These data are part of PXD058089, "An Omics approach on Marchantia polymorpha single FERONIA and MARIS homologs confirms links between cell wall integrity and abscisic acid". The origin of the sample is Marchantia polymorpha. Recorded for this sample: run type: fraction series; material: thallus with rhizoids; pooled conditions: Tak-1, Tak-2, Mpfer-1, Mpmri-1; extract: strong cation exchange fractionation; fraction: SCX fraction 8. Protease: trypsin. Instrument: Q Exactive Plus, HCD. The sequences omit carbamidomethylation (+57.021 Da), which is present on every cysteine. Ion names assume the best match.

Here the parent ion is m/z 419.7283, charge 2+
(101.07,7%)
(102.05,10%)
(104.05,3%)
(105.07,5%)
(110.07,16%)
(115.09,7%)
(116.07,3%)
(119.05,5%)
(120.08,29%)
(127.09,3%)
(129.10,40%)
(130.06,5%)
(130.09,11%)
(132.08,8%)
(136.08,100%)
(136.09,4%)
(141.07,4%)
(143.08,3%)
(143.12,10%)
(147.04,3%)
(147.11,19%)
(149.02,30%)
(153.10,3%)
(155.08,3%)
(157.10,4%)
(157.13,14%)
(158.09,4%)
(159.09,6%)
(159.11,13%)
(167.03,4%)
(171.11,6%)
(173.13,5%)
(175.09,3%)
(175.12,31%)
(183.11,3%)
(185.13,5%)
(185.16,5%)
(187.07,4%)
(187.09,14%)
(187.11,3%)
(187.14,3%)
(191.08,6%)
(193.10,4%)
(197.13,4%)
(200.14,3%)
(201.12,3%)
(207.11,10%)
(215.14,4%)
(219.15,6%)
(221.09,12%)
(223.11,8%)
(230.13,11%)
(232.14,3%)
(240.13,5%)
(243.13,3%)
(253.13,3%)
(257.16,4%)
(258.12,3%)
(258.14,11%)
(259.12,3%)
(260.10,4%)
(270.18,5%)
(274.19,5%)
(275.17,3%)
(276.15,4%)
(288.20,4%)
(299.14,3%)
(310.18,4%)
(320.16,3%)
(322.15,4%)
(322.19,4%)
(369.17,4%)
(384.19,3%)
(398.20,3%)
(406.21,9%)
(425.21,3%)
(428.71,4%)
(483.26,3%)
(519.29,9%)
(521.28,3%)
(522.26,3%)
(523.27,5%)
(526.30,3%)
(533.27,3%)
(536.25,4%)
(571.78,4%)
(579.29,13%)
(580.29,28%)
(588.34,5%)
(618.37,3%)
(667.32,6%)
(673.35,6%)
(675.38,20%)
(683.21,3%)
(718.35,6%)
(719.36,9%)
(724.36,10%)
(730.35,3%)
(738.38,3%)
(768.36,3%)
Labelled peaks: 101.07 is immonium Q, 104.05 is immonium M, 129.10 is y1-H2O, 130.09 is y1-NH3, 136.08 is immonium Y, 147.11 is y1, 193.10 is a2, 221.09 is b2, 257.16 is y2-H2O, 258.14 is y2-NH3, 270.18 is int(GVL), 275.17 is y2, 320.16 is b3, 406.21 is y3, 519.29 is y4, 618.37 is y5, 675.38 is y6
Plausible peptides: {"YGVLMQK": "99%"}
Elemental formula: C38H63N9O10S
Intensity explained: 33%
Cleavages seen: 6 of 6
Order not shown by the fragments: none